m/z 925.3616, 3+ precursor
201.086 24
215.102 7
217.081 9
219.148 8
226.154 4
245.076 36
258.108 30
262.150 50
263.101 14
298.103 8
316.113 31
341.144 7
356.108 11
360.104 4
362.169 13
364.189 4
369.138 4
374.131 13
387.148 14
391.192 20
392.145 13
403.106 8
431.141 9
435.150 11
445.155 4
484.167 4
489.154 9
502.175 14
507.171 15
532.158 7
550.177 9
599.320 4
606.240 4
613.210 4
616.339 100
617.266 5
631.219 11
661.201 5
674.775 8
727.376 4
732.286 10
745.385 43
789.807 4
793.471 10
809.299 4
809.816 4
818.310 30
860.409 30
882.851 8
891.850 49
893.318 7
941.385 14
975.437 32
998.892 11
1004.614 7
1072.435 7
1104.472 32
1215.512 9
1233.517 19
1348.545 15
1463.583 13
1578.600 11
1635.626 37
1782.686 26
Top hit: ADAEDEFDVFGDDDEEDDEPKESR, 99%
Calculated mass: 2773.0635 Da
Share of listed intensity explained: 92%
Bonds covered: 19 of 23
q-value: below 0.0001
Organism: Phaeodactylum tricornutum
Explained peaks: {"y5": 616.34, "y2": 262.15, "y15++": 891.85, "y6": 745.39, "y14": 1635.63, "internal ED": 245.08, "y9": 1104.47, "y8": 975.44, "internal DAE": 316.11, "b3": 258.11, "y7": 860.41, "y14++": 818.31, "y15": 1782.69, "internal AE": 201.09, "y3": 391.19, "y10": 1233.52, "y11": 1348.55, "internal DEFD": 507.17, "internal FD": 263.10, "y16++": 941.39, "b4": 387.15, "b5": 502.18, "y12": 1463.58, "internal FDV": 362.17, "internal DEF-H2O": 374.13, "internal DEF": 392.15, "b6": 631.22, "y17++": 998.89, "y13": 1578.60, "internal FGDD": 435.15, "y12++": 732.29, "y10-H2O": 1215.51, "internal DAED": 431.14, "internal ES": 217.08, "internal GDDD": 403.11, "internal DAE-H2O": 298.10, "y15-H2O++": 882.85, "y11++": 674.78, "y18++": 1072.44, "internal DV": 215.10, "b8": 893.32, "y10++": 617.27, "y6-H2O": 727.38, "b6-H2O": 613.21, "internal PK": 226.15, "y13++": 789.81, "y6-H2O++": 364.19, "internal AEDE": 445.16, "b4-H2O": 369.14, "y14-H2O++": 809.30, "y5-NH3": 599.32, "internal DDE": 360.10, "b5-H2O": 484.17}

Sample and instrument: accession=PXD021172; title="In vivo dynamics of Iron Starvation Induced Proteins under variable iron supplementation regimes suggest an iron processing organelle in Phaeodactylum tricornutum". The material is from Phaeodactylum tricornutum. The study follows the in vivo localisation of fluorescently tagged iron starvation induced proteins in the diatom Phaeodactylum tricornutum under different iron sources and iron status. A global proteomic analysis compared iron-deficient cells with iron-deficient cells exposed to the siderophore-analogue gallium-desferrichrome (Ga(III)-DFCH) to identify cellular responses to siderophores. Sample conditions: material: cells. For digestion, trypsin was used. Spectra were acquired on Q Exactive Plus.